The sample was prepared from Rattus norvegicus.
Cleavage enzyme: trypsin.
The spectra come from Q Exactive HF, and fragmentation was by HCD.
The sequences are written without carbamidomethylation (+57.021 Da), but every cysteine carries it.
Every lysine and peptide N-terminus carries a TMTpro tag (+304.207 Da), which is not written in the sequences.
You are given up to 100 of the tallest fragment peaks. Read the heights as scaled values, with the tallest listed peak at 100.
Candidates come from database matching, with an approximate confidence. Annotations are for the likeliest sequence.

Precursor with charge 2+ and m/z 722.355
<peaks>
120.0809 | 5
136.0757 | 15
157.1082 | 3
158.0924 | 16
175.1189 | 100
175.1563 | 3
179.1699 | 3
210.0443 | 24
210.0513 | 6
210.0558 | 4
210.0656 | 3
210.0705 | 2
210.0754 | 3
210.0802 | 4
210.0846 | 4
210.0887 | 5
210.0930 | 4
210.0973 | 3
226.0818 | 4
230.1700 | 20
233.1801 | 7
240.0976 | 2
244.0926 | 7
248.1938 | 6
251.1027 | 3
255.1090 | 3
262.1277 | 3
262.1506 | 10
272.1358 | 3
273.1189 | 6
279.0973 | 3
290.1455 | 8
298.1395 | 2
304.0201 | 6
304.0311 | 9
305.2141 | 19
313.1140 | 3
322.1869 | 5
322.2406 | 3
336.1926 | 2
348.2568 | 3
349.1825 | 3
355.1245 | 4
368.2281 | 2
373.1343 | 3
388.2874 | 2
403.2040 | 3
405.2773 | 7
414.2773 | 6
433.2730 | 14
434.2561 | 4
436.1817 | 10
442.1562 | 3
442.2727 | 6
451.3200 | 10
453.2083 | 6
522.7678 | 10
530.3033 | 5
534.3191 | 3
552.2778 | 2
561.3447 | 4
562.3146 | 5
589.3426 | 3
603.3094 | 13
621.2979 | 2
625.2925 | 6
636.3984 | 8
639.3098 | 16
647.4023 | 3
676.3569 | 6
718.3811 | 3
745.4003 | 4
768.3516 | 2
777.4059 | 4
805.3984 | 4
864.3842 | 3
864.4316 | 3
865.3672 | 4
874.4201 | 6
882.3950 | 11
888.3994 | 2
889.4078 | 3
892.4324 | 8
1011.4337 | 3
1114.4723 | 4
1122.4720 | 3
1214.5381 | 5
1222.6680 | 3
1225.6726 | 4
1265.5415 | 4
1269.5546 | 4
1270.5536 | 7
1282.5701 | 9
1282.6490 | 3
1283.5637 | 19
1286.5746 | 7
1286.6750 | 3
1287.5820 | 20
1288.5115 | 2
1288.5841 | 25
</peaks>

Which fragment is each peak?
- y1 +R, 175.1189
- y2 +D, 290.1455
- y3 +Y, 453.2083
- y4 +V, 552.2778
- y5 +S, 639.3098
- y6 +E, 768.3516
- y7 +N, 882.3950
- y8 +E, 1011.4337
- b1 +Q, 433.2730
- b2 +E, 562.3146
- b3 +N, 676.3569
- b4 +E, 805.3984
- b5 +S, 892.4324
- y1-H2O, 157.1082
- y1-NH3, 158.0924
- y2-H2O, 272.1358
- y2-NH3, 273.1189
- y3-NH3, 436.1817
- y5-H2O, 621.2979
- y7-H2O, 864.3842
- y7-NH3, 865.3672
- b5-H2O, 874.4201
- a1, 405.2773
- a2, 534.3191
- a4, 777.4059
- a5, 864.4316
- internal ENE-H2O, 355.1245
- internal ENE, 373.1343
- Imm-Y, 136.0757
- intact tag, 305.2141

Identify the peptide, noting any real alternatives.
QENESVYDR
Confidence: 99%

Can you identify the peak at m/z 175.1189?
That's y1 at m/z 175.1189, in other words the last residue (R), charge 1+.